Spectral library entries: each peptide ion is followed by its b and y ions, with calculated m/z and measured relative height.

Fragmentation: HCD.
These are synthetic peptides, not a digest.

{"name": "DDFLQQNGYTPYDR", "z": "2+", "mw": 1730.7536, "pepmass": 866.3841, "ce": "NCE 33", "peaks": [[175.119, 84, "y1"], [231.061, 34, "b2"], [290.146, 8, "y2"], [378.130, 97, "b3"], [491.214, 17, "b4"], [550.262, 100, "y4"], [651.310, 40, "y5"], [814.373, 13, "y6"], [871.394, 77, "y7"]]}

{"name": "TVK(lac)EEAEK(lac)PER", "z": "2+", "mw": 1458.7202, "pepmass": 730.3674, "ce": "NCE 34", "peaks": [[175.119, 8, "y1"], [201.123, 2, "b2"], [330.166, 4, "b5++"], [401.209, 9, "y6++"], [401.214, 9, "y3"], [401.239, 2, "b3"], [530.251, 1, "y8++"], [530.282, 1, "b4"], [601.330, 5, "y4"], [630.309, 2, "y9++"], [730.373, 100, "y5"], [801.410, 6, "y6"], [859.404, 1, "b7"], [930.453, 10, "y7"], [1059.495, 13, "y8"], [1259.611, 10, "y9"]]}

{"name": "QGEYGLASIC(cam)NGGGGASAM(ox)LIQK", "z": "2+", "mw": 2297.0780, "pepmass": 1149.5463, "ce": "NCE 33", "peaks": [[147.113, 54, "y1"], [186.087, 36, "b2"], [275.171, 95, "y2"], [315.130, 100, "b3"], [388.255, 67, "y3"], [478.193, 22, "b4"], [501.340, 52, "y4"], [535.215, 17, "b5"], [648.299, 25, "b6"], [648.375, 37, "y5"], [719.336, 28, "b7"], [719.412, 49, "y6"], [806.368, 12, "b8"], [806.444, 77, "y7"], [877.481, 13, "y8"], [934.503, 29, "y9"], [991.524, 38, "y10"], [1048.546, 33, "y11"], [1219.610, 42, "y13"]]}

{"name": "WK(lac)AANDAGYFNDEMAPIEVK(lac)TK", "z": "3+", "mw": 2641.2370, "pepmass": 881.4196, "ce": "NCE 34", "peaks": [[147.113, 27, "y1"], [248.160, 14, "y2"], [379.677, 5, "b6++"], [387.203, 16, "b2"], [443.766, 22, "y7++"], [448.277, 37, "y3"], [458.240, 13, "b3"], [529.277, 14, "b4"], [547.345, 22, "y4"], [676.388, 34, "y5"], [758.347, 9, "b6"], [789.472, 8, "y6"], [829.384, 8, "b7"], [886.405, 23, "b8"], [886.524, 100, "y7"], [957.562, 36, "y8"], [1049.469, 20, "b9"], [1088.602, 19, "y9"], [1196.537, 8, "b10"], [1217.645, 40, "y10"], [1446.714, 7, "y12"]]}

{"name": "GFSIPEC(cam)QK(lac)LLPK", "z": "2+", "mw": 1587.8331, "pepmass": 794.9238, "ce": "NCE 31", "peaks": [[147.113, 15, "y1"], [205.097, 50, "b2"], [244.166, 70, "y2"], [292.129, 100, "b3"], [357.250, 17, "y3"], [405.213, 4, "b4"], [470.334, 6, "y4"], [592.821, 1, "y9++"], [631.309, 2, "b6"], [670.450, 6, "y5"], [798.508, 6, "y6"]]}

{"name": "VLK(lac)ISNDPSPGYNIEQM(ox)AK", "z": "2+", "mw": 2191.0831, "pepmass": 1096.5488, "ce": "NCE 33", "peaks": [[147.113, 9, "y1"], [213.160, 7, "b2"], [365.185, 8, "y3"], [413.276, 100, "b3"], [526.360, 10, "b4"], [622.286, 14, "y5"], [849.413, 6, "y7"], [1166.551, 37, "y10"], [1350.636, 42, "y12"], [1465.663, 5, "y13"], [1666.738, 7, "y15"]]}

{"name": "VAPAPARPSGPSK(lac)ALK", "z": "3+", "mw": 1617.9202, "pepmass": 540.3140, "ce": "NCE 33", "peaks": [[147.113, 6, "y1"], [171.113, 8, "b2"], [260.197, 4, "y2"], [268.166, 1, "b3"], [331.234, 3, "y3"], [358.221, 1, "y6++"], [452.754, 1, "b10++"], [478.774, 1, "y9++"], [531.350, 1, "y4"], [556.825, 1, "y10++"], [592.343, 4, "y11++"], [618.382, 1, "y5"], [640.870, 100, "y12++"], [676.388, 28, "y13++"], [715.435, 1, "y6"], [724.915, 33, "y14++"], [760.433, 3, "y15++"], [760.446, 3, "b8"], [772.456, 1, "y7"], [956.541, 4, "y9"], [1280.732, 2, "y12"], [1351.769, 1, "y13"]]}

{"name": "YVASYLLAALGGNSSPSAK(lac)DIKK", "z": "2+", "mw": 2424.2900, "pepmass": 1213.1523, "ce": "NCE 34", "peaks": [[147.113, 17, "y1"], [263.139, 21, "b2"], [275.208, 10, "y2"], [334.176, 17, "b3"], [503.319, 12, "y4"], [697.356, 12, "b6"], [703.435, 23, "y5"], [881.477, 11, "b8"], [958.557, 75, "y8"], [1045.589, 17, "y9"], [1132.621, 16, "y10"], [1303.685, 31, "y12"], [1360.707, 100, "y13"], [1473.791, 40, "y14"], [1544.828, 49, "y15"], [1615.865, 43, "y16"], [1728.949, 27, "y17"], [1842.033, 12, "y18"]]}

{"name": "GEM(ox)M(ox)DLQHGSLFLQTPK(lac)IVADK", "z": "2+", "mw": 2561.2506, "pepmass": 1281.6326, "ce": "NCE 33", "peaks": [[147.113, 28, "y1"], [187.071, 6, "b2"], [262.140, 43, "y2"], [333.177, 61, "y3"], [334.107, 7, "b3"], [432.245, 81, "y4"], [545.329, 38, "y5"], [596.169, 10, "b5"], [709.253, 8, "b6"], [842.498, 100, "y7"], [943.546, 26, "y8"], [974.371, 10, "b8"], [1071.604, 10, "y9"], [1184.688, 10, "y10"], [1331.757, 11, "y11"], [1378.577, 8, "b12"], [1531.873, 11, "y13"], [1588.895, 14, "y14"], [1725.953, 7, "y15"]]}

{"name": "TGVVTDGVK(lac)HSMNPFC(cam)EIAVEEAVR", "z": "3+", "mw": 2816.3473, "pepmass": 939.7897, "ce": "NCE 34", "peaks": [[159.076, 26, "b2"], [175.119, 25, "y1"], [258.145, 78, "b3"], [274.187, 6, "y2"], [345.224, 13, "y3"], [357.213, 14, "b4"], [458.261, 5, "b5"], [474.267, 20, "y4"], [573.288, 6, "b6"], [577.296, 2, "b11++"], [603.310, 32, "y5"], [630.309, 3, "b7"], [699.838, 7, "b13++"], [702.378, 46, "y6"], [729.378, 3, "b8"], [748.364, 3, "b14++"], [773.415, 100, "y7"], [886.499, 48, "y8"], [929.494, 2, "b9"], [1015.542, 45, "y9"], [1066.553, 6, "b10"], [1153.585, 8, "b11"], [1284.625, 7, "b12"], [1398.668, 33, "b13"], [1642.789, 5, "b15"]]}

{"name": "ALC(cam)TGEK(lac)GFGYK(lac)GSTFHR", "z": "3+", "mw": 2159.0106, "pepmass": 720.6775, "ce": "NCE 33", "peaks": [[156.593, 1, "y2++"], [175.119, 28, "y1"], [185.128, 24, "b2"], [230.127, 1, "y3++"], [312.178, 18, "y2"], [324.167, 1, "y5++"], [352.677, 2, "y6++"], [416.697, 3, "b7++"], [452.735, 12, "y7++"], [459.246, 14, "y3"], [503.228, 1, "b5"], [518.742, 1, "b9++"], [534.267, 4, "y8++"], [560.294, 12, "y4"], [562.778, 10, "y9++"], [636.312, 5, "y10++"], [647.326, 17, "y5"], [664.823, 9, "y11++"], [704.347, 100, "y6"], [764.881, 16, "y12++"], [829.402, 3, "y13++"], [857.913, 14, "y14++"], [889.408, 1, "b8"], [904.464, 55, "y7"], [908.437, 14, "y15++"], [1036.477, 4, "b9"], [1067.527, 16, "y8"], [1093.498, 1, "b10"], [1124.548, 55, "y9"], [1271.617, 17, "y10"], [1328.638, 48, "y11"], [1528.754, 9, "y12"], [1657.797, 2, "y13"], [1714.818, 2, "y14"]]}